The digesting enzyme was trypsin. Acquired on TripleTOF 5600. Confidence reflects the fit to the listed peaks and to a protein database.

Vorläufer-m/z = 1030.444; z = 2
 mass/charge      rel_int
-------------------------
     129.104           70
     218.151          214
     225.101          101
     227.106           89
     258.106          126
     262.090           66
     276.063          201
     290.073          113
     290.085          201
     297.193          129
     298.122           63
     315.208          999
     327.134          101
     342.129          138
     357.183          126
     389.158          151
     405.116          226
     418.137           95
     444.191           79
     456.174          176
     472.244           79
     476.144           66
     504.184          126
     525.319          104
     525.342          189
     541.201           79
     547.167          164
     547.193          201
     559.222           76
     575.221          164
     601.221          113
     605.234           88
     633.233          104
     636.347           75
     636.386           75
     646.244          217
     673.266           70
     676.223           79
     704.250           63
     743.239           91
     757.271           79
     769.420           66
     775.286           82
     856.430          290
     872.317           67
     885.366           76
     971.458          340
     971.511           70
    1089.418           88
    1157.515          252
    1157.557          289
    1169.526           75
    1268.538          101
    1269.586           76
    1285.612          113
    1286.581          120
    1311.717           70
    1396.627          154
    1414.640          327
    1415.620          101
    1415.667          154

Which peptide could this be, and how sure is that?
AADC[Carbamidomethyl]EVEQWDSDEPIPAK
Match confidence: 99%

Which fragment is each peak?
218.151: y2, 258.106: b3, 276.063: int(DC[Carbamidomethyl]), 297.193: y3-H2O, 315.208: y3, 342.129: int(DEP), 418.137: b4, 476.144: int(ADC[Carbamidomethyl]E), 525.342: y5, 646.244: b6, 757.271: b7-H2O, 769.420: y7, 775.286: b7, 856.430: y8, 971.458: y9, 1089.418: b9, 1157.557: y10, 1285.612: y11, 1396.627: y12-H2O, 1414.640: y12

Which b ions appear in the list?
b3, b4, b6, b7 and b9.

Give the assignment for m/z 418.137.
Ion b4 is the peak at m/z 418.137: the first 4 residues (AADC), charge 1+.